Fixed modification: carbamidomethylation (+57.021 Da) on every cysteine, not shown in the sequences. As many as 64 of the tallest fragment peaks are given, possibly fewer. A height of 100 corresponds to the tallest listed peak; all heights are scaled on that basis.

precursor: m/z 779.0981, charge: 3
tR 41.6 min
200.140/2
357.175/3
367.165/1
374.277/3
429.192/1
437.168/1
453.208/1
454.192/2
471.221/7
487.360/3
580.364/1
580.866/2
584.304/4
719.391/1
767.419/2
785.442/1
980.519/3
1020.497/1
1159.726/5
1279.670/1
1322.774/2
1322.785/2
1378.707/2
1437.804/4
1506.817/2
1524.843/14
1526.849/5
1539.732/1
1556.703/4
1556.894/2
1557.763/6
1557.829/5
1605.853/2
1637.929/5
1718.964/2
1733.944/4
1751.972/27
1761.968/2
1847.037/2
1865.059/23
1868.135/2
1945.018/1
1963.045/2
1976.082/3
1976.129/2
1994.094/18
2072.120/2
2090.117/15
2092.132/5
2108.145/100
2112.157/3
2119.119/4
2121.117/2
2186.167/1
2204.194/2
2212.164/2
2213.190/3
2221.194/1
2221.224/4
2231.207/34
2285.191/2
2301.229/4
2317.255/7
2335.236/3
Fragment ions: y3 +KVK at 374.277, y4 +L at 487.360, y10 at 1159.726, y10^2 at 580.364, y11 +Y at 1322.785, y12 +D at 1437.804, y13 +S at 1524.843, y14 +I at 1637.929, y15 +N at 1751.972, y16 +I at 1865.059, y17 +E at 1994.094, y18 +N at 2108.145, y19 +I at 2221.224, b4 at 471.221, b5 +I at 584.304, y16-H2O at 1847.037, y17-H2O at 1976.082, y19-NH3 at 2204.194, b4-H2O at 453.208, b4-NH3 at 454.192, a2 at 200.140, internal INE at 357.175, y10^2+i at 580.866
Candidates:
1. NINEINISDYPKGNYILKVK (near certain)
Mods: none
Explained intensity: 62%
Bond coverage: 12 of 19
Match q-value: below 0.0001
Protein match: T9SS C-terminal target domain-containing protein (D1632_14900, A0A3M7L9F9)
Position in protein: 292-311
Organism: Chryseobacterium nematophagum
Precursor neutral mass: 2334.272 Da
Residues whose order the peaks leave open: P11-I16, K18-K20

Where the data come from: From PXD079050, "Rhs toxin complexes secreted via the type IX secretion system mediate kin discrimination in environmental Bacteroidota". The sample was obtained from Chryseobacterium nematophagum. Recorded for this sample: material: culture supernatant (secreted proteins); genotype: wild type; time: overnight culture; extract: TCA precipitation. For digestion, trypsin was used. Mass spectrometer: timsTOF HT.